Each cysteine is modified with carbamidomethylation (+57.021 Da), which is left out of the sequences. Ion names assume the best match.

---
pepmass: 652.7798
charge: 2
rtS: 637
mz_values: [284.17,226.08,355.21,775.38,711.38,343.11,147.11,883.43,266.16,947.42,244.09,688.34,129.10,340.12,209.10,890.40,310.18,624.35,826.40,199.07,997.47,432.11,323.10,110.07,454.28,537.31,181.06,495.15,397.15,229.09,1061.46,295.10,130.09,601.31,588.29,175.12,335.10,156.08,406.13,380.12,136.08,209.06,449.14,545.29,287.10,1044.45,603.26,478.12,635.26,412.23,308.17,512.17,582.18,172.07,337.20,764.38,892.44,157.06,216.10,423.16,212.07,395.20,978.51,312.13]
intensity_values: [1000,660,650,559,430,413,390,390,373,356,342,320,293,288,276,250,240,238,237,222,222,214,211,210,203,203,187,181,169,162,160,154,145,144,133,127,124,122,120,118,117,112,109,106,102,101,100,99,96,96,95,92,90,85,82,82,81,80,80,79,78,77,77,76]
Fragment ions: y1 +K 147.11 | y2 +H 284.17 | y3 +A 355.21 | y4 +V 454.28 | y5 +M[Oxidation] 601.31 | y6 +S 688.34 | y7 +S 775.38 | y8 +D 890.40 | y9 +G 947.42 | y10 +N 1061.46 | b2 +EN 244.09 | y1-18 129.10 | y1-17 130.09 | y2-18 266.16 | y3-18 337.20 | y5-64 537.31 | y6-64 624.35 | y7-64 711.38 | y8-64 826.40 | y9-64 883.43 | y10-64 997.47 | y10-17 1044.45 | b2-18 226.08 | b3-18 340.12 | b4-18 397.15 | b5-18 512.17 | a2 216.10 | int(NG) 172.07 | int(AH) 209.10 | int(NN) 229.09 | int(NGD) 287.10 | int(VAH) 308.17 | immonium H 110.07
Best candidate: ENNGDSSM[Oxidation]VAHK 99%
Monoisotopic mass: 1303.5463 Da; Matched intensity: 69%; Bond coverage: 10 of 11; Protein: Protein phosphatase 1E (PPM1E, Q8WY54); Residues: 456-467; Neutral mass: 1303.545 Da; Order not fixed by the main ion series: E1-N2

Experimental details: The sample under study is from Homo sapiens. The sample: clinical group: histologically normal; time: adult; material: retina; extract: basic reversed-phase peptide fractionation; method: basic reversed-phase fractionation, LTQ Orbitrap Elite; fraction: 10. Enzyme used for proteolysis: trypsin. Acquired with HCD fragmentation.